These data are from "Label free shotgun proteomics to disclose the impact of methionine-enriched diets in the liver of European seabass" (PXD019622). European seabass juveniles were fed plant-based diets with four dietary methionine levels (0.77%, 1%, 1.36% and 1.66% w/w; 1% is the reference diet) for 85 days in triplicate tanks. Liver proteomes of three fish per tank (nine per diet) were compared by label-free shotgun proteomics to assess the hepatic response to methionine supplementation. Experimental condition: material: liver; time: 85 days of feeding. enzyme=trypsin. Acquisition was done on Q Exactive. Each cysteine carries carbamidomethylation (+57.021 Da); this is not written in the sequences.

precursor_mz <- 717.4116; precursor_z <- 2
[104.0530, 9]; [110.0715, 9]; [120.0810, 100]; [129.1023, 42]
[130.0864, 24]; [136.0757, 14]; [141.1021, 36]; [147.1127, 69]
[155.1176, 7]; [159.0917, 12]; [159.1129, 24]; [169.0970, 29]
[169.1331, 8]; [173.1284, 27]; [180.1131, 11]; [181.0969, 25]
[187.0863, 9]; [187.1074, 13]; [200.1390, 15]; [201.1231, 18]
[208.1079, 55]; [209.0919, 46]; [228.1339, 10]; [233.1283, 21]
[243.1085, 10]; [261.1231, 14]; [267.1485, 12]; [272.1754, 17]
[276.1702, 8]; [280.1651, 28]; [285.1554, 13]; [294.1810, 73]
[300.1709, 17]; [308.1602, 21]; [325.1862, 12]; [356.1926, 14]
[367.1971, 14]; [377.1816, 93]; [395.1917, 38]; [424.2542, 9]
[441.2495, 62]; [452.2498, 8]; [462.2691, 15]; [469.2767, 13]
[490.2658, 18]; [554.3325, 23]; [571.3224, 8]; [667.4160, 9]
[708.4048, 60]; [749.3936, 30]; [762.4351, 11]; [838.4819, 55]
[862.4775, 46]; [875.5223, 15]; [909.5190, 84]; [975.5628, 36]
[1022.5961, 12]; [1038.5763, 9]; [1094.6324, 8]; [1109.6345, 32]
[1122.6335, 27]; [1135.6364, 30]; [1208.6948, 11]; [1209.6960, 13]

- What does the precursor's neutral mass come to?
  1432.809 Da, obtained as 2 × (m/z − 1.00728).

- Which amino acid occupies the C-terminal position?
  Lysine (K).

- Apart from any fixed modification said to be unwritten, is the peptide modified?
  None to report.

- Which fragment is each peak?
  147.1127: y1+ +K, 294.1810: y2+ +F, 441.2495: y3+ +F, 554.3325: y4+ +L, 667.4160: y5+ +L, 838.4819: y7+ +GN, 909.5190: y8+ +A, 1022.5961: y9+ +L, 1109.6345: y10+ +S, 1208.6948: y11+ +V, 325.1862: b3+ +QPV, 129.1023: y1-H2O+, 130.0864: y1-NH3+, 276.1702: y2-H2O+, 208.1079: b2-H2O+, 209.0919: b2-NH3+, 308.1602: b3-NH3+, 395.1917: b4-NH3+, 749.3936: b8-H2O+, 862.4775: b9-H2O+, 975.5628: b10-H2O+, 1122.6335: b11-H2O+, 708.4048: prec-H2O++, 159.1129: internal VS-CO, 169.0970: internal VS-H2O, 173.1284: internal SL-CO, 187.1074: internal VS, 200.1390: internal NL-CO, 201.1231: internal SL, 228.1339: internal NL, 243.1085: internal AGN, 285.1554: internal GNL, 356.1926: internal LAGN, 120.0810: immonium F, 1209.6960: y11+ iso1

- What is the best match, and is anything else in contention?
  1) QPVSLAGNLLFFK	secure

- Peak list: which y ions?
  y1, y2, y3, y4, y5, y7, y8, y9, y10 and y11.

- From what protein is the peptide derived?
  D-3-phosphoglycerate dehydrogenase (A0A8C4IME7), residues 458 to 470; the same sequence is also encoded elsewhere (other genes: 2).